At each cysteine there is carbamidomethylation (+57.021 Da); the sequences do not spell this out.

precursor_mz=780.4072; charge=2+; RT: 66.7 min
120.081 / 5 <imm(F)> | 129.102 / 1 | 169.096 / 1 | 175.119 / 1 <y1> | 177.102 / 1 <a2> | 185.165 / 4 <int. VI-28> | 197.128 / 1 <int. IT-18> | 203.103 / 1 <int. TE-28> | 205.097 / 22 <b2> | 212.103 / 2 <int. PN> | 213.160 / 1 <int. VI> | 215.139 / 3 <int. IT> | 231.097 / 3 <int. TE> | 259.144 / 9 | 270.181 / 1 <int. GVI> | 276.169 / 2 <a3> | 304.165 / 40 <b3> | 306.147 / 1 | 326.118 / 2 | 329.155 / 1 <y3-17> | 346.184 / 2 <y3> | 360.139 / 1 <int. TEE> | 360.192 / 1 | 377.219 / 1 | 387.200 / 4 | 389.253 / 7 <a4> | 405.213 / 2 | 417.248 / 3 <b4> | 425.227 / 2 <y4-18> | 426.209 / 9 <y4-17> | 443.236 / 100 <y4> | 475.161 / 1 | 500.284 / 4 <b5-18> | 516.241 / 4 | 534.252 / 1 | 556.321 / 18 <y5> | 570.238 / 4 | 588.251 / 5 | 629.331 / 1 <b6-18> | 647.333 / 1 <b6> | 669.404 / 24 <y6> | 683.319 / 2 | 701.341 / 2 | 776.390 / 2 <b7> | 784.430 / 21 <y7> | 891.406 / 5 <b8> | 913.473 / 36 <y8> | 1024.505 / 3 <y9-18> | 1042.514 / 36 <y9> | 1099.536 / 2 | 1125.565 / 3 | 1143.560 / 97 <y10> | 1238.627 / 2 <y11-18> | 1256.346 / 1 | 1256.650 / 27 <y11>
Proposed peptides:
1) FGVITEEDLIPNGR: 99%
Monoisotopic mass: 1558.7991 Da | Precursor mass error: +0.5 ppm | Backbone bonds with an ion: 11 of 13 | Organism: Sordaria macrospora

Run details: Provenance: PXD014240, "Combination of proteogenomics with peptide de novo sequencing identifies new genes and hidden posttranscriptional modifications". Sample source (organism): Sordaria macrospora. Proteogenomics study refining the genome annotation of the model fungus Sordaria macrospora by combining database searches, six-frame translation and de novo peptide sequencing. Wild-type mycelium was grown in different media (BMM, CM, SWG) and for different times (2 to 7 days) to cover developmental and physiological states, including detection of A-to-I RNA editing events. Experimental condition: strain: R19027 (wild type); genotype: wild type; genome: PRJNA391581; material: mycelium; time: 7 days; medium: BMM liquid medium; method: trypsin digestion, pH 8. Proteolytic enzyme: trypsin.